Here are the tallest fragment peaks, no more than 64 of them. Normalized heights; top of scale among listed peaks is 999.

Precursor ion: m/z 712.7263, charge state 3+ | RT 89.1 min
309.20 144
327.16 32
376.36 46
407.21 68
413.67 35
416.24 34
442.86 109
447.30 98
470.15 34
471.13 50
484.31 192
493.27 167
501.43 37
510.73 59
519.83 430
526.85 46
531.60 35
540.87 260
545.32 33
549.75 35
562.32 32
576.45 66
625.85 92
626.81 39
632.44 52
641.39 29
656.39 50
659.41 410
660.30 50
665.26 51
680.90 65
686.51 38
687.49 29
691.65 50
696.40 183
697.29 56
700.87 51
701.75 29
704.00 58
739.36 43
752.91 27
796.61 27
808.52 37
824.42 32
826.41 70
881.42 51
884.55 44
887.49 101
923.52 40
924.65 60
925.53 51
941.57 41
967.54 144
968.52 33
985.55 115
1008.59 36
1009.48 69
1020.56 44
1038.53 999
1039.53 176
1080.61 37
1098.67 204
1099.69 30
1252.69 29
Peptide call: (+229.16)-LTSQPGATLPN(+0.98)GHSGLSLR
Certainty: 0.98
Close rivals: none
PTMs: a TMT 6/10/11-plex tag on the N-terminus and deamidation on N11 | Precursor mass error: +1.5 ppm | Protein's organism: Homo sapiens | Measured neutral mass: 2135.157 Da | Order taken from the database: L1-Q4, P5-A7, G12-H13, G15-L16, S17-R19
Peak identities: 416.24 [a2]; 442.86 [b7++]; 493.27 [y15+++ or b8++]; 519.83 [y10++]; 540.87 [b9-H2O++]; 545.32 [y5]; 576.45 [y11++]; 632.44 [y6]; 641.39 [b4-H2O]; 659.41 [b4]; 660.30 [b4 isotope]; 752.91 [b13++]; 808.52 [y8-H2O]; 826.41 [y8]; 881.42 [b16++]; 884.55 [b7]; 941.57 [y9]; 967.54 [b8-H2O]; 985.55 [b8]; 1020.56 [y10-H2O]; 1038.53 [y10]; 1039.53 [y10 isotope]; 1080.61 [b9-H2O]; 1098.67 [b9]; 1099.69 [b9 isotope]; 1252.69 [y12]

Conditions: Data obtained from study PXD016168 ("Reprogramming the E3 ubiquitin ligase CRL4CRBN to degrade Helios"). Origin (species): Homo sapiens. The sample was digested using trypsin. Fragmentation: CID; instrument: Orbitrap Fusion Lumos. Fragment tolerance: 0.5 m/z.